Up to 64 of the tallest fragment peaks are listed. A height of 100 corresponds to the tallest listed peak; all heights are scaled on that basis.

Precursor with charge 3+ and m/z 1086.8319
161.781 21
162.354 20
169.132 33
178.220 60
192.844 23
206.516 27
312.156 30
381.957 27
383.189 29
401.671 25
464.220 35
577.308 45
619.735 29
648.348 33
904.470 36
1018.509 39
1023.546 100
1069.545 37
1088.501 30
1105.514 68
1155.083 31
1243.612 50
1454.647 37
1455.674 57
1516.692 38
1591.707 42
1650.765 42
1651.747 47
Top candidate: EEGNPVASLGHSEAETPVDAYSNGQAALMGEK
Conf.: probable
Molecular formula: C136H212N38O53S
Matched intensity: 40%
Source protein: Sodium/myo-inositol cotransporter (SLC5A3, P53794)
Position in protein: 611-642
Precursor neutral mass: 3257.474 Da
Residues the ladder does not order: E1-T16, P17-V18, D19-Y21, G24-A26, M29-K32
Assignments:
- y4, 464.220
- y5, 577.308
- y6, 648.348
- y9, 904.470
- y10, 1018.509
- y11, 1105.514
- y14, 1454.647
- y16, 1650.765
- y11-NH3, 1088.501
- b16-NH3, 1591.707
- int(PVD), 312.156

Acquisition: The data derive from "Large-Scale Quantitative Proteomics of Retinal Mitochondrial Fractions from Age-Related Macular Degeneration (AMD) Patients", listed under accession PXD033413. The sample originates from Homo sapiens. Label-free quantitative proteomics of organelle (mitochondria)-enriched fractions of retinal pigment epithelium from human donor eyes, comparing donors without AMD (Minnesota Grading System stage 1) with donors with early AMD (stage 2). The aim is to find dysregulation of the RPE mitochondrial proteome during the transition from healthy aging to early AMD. Sample details: material: retinal pigment epithelium, organelle-enriched fraction; clinical group: early AMD (Minnesota Grading System stage 2). The protease here was trypsin. Acquisition instrument: Orbitrap Fusion Lumos.